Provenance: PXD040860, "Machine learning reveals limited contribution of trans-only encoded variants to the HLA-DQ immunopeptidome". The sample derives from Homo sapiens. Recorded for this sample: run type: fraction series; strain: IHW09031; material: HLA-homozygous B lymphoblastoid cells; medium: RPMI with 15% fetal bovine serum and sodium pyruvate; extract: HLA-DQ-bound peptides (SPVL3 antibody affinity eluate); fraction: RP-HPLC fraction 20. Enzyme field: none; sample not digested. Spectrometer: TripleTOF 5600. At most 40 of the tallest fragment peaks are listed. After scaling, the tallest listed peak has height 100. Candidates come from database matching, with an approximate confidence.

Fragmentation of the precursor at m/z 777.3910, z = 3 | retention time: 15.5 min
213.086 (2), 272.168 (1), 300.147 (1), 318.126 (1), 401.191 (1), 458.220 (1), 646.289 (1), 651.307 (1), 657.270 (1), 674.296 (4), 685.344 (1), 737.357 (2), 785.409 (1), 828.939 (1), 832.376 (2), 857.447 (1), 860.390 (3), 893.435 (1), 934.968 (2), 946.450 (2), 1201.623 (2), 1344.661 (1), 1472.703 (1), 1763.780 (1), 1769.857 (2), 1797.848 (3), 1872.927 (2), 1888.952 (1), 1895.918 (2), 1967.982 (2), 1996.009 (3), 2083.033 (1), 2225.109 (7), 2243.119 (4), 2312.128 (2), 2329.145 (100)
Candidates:
#1 WRDSEWIRSQEAGGRVVPDS (fairly high, 90%)
PTMs: none
Precursor mass error: +13.4 ppm
Matched intensity: 22%
Cleavages seen: 9 of 19
From protein: CD151 antigen (CD151, P48509)
Location: 164-183
Taxon: Homo sapiens
Residues whose order the peaks leave open: W1-D3, I7-R8, S9-Q10, A12-V17, P18-D19
Peaks accounted for: b19 = 2225.109, b5 = 674.296, b17-17 = 1996.009, b6 = 860.390, b15-17 = 1797.848, a6 = 832.376, b11(2+) = 737.357, y12 = 1201.623, b16-18 = 1895.918, y17 = 1872.927, b3 = 458.220, y9 = 857.447, y15(2+) = 828.939, b5-17 = 657.270, b10 = 1344.661, y16(2+) = 893.435, y3 = 318.126